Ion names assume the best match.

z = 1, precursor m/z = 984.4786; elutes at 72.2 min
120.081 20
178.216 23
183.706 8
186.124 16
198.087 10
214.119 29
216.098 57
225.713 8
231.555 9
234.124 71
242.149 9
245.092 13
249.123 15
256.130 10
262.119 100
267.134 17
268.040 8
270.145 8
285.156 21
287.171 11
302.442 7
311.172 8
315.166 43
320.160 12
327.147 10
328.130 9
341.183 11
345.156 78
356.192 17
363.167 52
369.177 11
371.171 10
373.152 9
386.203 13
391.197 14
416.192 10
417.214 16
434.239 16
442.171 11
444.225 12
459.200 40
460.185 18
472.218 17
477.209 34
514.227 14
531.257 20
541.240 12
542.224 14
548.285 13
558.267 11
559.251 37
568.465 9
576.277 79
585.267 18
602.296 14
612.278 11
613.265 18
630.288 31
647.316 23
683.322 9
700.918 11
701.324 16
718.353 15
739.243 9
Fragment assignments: 267.134: y2; 262.119: b2; 363.167: b3; 477.209: b4; 576.277: b5; 647.316: b6; 718.353: b7; 249.123: y2-H2O; 320.160: y3-H2O; 391.197: y4-H2O; 459.200: b4-H2O; 460.185: b4-NH3; 558.267: b5-H2O; 559.251: b5-NH3; 630.288: b6-NH3; 701.324: b7-NH3; 234.124: a2; 548.285: a5; 186.124: NV-CO internal; 198.087: TN-H2O internal; 214.119: NV internal; 216.098: TN internal; 242.149: VAA internal; 285.156: NVA internal; 315.166: TNV internal; 356.192: NVAA internal; 386.203: TNVA internal; 120.081: Imm-F
Best match: NFTNVAATF (prob. 0.99)
Mods: none
Formula: C45H65N11O14
Error: +0.1 ppm
Backbone bonds with an ion: 6 of 8
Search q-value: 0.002
Species: Homo sapiens
Order not shown by the fragments: N1-F2, T8-F9

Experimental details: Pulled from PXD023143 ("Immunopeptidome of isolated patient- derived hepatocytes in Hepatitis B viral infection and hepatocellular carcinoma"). Taxon: Homo sapiens. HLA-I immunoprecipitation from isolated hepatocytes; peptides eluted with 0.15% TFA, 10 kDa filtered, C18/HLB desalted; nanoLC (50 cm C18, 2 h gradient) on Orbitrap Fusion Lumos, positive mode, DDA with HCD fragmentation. Recorded for this sample: extract: HLA-I bound peptides (immunoprecipitation). The experiment did not involve protease digestion of the sample. Tandem mass spectra were obtained on Orbitrap Fusion Lumos by means of HCD fragmentation.